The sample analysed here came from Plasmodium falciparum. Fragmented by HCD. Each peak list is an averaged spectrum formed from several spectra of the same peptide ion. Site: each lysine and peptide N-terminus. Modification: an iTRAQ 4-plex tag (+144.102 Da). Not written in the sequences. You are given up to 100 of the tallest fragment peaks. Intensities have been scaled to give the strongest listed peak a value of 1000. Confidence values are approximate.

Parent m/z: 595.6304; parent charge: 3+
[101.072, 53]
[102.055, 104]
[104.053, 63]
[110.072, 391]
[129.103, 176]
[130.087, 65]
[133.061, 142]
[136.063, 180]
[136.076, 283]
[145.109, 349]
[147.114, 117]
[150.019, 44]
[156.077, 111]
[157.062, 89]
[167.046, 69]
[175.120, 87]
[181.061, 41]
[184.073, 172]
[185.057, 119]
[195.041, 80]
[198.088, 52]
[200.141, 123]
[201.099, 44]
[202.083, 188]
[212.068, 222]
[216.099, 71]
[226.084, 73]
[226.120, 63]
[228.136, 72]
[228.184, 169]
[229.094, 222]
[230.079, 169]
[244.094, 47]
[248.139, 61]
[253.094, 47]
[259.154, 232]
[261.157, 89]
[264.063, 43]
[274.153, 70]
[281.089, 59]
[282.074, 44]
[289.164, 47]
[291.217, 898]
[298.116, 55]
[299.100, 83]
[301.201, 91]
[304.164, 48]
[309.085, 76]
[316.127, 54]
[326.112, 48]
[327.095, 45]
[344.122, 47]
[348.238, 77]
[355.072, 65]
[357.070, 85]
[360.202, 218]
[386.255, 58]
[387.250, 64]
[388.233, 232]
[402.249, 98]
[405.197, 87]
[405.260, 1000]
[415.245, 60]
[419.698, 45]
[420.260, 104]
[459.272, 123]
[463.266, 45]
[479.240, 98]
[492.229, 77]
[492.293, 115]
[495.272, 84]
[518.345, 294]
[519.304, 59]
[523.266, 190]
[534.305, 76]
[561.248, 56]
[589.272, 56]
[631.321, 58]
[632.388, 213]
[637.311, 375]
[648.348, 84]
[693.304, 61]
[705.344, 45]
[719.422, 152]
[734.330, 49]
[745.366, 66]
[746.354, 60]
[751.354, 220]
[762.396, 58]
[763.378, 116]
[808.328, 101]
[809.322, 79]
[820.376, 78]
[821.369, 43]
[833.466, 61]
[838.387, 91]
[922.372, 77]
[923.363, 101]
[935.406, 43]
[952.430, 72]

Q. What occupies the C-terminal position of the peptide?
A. That is lysine (K).

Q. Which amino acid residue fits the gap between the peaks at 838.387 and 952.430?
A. The residue matching the gap of 114.043 is asparagine (N), residue mass 114.043.

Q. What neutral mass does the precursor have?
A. Applying (m/z − 1.00728) × 3 yields 1783.869 Da.

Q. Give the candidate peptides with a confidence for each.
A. NTYNNSNNSNINK (confident, 99%)

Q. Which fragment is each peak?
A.
imm(Y)	136.08
cleaved tag	145.11
b1	259.15
y1	291.22
int NNS-H2O	298.12
int NNS	316.13
b2	360.20
y2-H2O	387.25
y2-NH3	388.23
y2	405.26
a3	495.27
y3	518.35
b3	523.27
y4	632.39
b4	637.31
y5	719.42
b5-NH3	734.33
b5	751.35
b6-H2O	820.38
b6-H2O isotope	821.37
y6	833.47
b6	838.39
b7-NH3	935.41
b7	952.43

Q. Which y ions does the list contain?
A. y1, y2, y3, y4, y5 and y6.

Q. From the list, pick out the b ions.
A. b1, b2, b3, b4, b5, b6 and b7.

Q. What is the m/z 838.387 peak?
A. For m/z 838.387, the assignment is b6: the first 6 residues (NTYNNS), charge 1+.